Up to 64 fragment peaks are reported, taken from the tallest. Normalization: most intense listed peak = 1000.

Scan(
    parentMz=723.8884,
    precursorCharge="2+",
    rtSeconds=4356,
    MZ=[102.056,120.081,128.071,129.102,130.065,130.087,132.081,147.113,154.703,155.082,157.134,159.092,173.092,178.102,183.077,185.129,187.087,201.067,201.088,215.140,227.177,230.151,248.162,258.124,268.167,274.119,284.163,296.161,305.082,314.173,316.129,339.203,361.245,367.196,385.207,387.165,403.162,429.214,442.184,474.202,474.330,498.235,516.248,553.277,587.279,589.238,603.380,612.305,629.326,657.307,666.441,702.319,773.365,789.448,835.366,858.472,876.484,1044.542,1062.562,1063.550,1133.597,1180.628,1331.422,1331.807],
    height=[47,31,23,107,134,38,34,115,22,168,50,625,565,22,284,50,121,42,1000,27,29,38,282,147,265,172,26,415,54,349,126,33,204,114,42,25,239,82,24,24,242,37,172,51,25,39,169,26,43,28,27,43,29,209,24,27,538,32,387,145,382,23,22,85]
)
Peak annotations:
- 147.113: y1
- 248.162: y2
- 361.245: y3
- 474.330: y4
- 603.380: y5
- 789.448: y6
- 876.484: y7
- 1062.562: y8
- 1133.597: y9
- 201.088: b2
- 314.173: b3
- 385.207: b4
- 129.102: y1-H2O
- 130.087: y1-NH3
- 230.151: y2-H2O
- 858.472: y7-H2O
- 1044.542: y8-H2O
- 183.077: b2-H2O
- 296.161: b3-H2O
- 367.196: b4-H2O
- 553.277: b5-H2O
- 102.056: a1
- 173.092: a2
- 157.134: internal AI-CO
- 185.129: internal AI
- 215.140: internal LT
- 227.177: internal LL
- 258.124: internal AW
- 274.119: internal WS
- 316.129: internal WE
- 403.162: internal SWE
- 429.214: internal WEL
- 516.248: internal SWEL
- 589.238: internal WSWE
- 159.092: imm(W)
Top hit: EAIAWSWELLTK - 0.99
Mods: none
Calculated mass: 1445.7555 Da
Explained intensity: 82%
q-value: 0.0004
Protein's organism: Sordaria macrospora
Residues the ladder does not order: E1-A2

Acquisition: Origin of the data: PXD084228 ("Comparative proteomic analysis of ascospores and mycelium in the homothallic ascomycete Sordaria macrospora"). The sample was sourced from Sordaria macrospora. The sample: genotype: wild type; medium: SWG medium. The proteins underwent trypsin digestion. Tandem mass spectra were obtained on Q Exactive HF by means of HCD fragmentation.